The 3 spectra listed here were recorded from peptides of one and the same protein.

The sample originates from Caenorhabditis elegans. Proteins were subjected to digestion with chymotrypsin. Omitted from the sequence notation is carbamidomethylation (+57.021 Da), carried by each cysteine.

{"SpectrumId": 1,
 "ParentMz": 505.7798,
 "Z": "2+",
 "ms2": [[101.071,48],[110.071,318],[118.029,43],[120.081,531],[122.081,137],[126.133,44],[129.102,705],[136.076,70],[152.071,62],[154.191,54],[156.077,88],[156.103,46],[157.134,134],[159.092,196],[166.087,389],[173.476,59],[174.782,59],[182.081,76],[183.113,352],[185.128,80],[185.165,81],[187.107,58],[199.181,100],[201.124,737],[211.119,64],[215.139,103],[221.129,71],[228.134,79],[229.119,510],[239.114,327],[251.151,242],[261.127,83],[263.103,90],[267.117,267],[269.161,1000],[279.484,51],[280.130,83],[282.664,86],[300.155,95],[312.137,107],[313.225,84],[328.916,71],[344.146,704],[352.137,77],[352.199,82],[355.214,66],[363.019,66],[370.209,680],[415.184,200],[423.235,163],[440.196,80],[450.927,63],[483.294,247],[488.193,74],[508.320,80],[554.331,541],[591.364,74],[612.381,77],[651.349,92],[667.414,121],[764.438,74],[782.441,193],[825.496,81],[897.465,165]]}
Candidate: LDDIAITHL (99%)
Peak identities:
y2	269.161
y3	370.209
y4	483.294
y5	554.331
y6	667.414
y7	782.441
y8	897.465
b2	229.119
b3	344.146
y2-H2O	251.151
y3-H2O	352.199
y7-H2O	764.438
a2	201.124
internal-IA-CO	157.134
internal-IA	185.128
internal-TH-CO	211.119
internal-IT	215.139
internal-TH	239.114
internal-DIA	300.155
internal-DDIA	415.184
internal-AITH	423.235
immonium H	110.071

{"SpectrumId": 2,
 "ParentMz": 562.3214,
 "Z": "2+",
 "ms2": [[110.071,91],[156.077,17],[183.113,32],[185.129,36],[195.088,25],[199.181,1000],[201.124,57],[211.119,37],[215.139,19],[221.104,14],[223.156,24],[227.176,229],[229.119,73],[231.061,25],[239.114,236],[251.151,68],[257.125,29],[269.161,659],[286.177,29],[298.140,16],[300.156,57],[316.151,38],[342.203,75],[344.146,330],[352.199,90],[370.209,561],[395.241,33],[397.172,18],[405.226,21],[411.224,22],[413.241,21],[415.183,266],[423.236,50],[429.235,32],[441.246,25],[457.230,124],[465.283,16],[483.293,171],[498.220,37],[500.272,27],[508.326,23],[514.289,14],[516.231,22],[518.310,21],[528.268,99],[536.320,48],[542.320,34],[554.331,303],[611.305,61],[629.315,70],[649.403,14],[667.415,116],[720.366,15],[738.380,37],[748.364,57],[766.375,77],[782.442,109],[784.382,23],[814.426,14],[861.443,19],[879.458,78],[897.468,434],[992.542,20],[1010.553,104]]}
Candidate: LLDDIAITHL (99%)
Peak identities:
y2	269.161
y3	370.209
y4	483.293
y5	554.331
y6	667.415
y7	782.442
y8	897.468
y9	1010.553
b2	227.176
b3	342.203
b4	457.230
b9	992.542
y2-H2O	251.151
y3-H2O	352.199
y4-H2O	465.283
y5-H2O	536.320
y6-H2O	649.403
y8-H2O	879.458
a2	199.181
a4	429.235
internal-IA	185.129
internal-LD-CO	201.124
internal-TH-CO	211.119
internal-IT	215.139
internal-TH-H2O	221.104
internal-LD	229.119
internal-DD	231.061
internal-TH	239.114
internal-AIT	286.177
internal-DIA	300.156
internal-LDD	344.146
internal-DIAI	413.241
internal-DDIA	415.183
internal-AITH	423.236
immonium H	110.071

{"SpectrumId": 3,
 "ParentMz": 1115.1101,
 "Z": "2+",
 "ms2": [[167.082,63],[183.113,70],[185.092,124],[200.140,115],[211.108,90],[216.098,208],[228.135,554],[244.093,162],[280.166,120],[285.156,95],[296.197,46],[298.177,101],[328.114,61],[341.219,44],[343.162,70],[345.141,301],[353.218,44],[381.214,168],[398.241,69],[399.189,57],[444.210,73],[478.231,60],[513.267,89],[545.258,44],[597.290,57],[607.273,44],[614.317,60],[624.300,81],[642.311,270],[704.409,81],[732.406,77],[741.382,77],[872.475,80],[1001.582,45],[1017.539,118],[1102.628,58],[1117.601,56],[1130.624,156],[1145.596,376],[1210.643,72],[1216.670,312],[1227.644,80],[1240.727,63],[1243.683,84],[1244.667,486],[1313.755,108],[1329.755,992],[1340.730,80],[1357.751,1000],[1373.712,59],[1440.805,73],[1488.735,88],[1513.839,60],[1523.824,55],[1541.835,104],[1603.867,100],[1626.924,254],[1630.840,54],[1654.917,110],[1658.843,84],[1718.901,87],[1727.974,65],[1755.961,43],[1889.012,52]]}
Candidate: LNIGLDYAERVLPSITNEVL (99%)
Peak identities:
y8	872.475
y11	1240.727
y13	1440.805
y14	1603.867
y15	1718.901
y17	1889.012
b2	228.135
b3	341.219
b4	398.241
b10	1145.596
b11	1244.667
b12	1357.751
b14	1541.835
b15	1654.917
b16	1755.961
b2-NH3	211.108
b4-NH3	381.214
b11-NH3	1227.644
b12-NH3	1340.730
b14-H2O	1523.824
a2	200.140
a10	1117.601
a11	1216.670
a12	1329.755
a14	1513.839
a15	1626.924
a16	1727.974
internal-PS-H2O	167.082
internal-PS	185.092
internal-TN	216.098
internal-NE	244.093
internal-LPS-H2O	280.166
internal-NIG	285.156
internal-LPS	298.177
internal-NEV	343.162
internal-TNE	345.141
internal-TNEV	444.210
internal-PSITN	513.267
internal-PSITNE	642.311

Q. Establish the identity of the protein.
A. Mitochondrial prohibitin complex protein 1 (phb-1, Q9BKU4).

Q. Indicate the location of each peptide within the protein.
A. LNIGLDYAERVLPSITNEVL (111-130), LLDDIAITHL (167-176), LDDIAITHL (168-176).

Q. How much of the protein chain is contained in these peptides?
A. The peptides cover 30 of the 275 residues, i.e. 11%.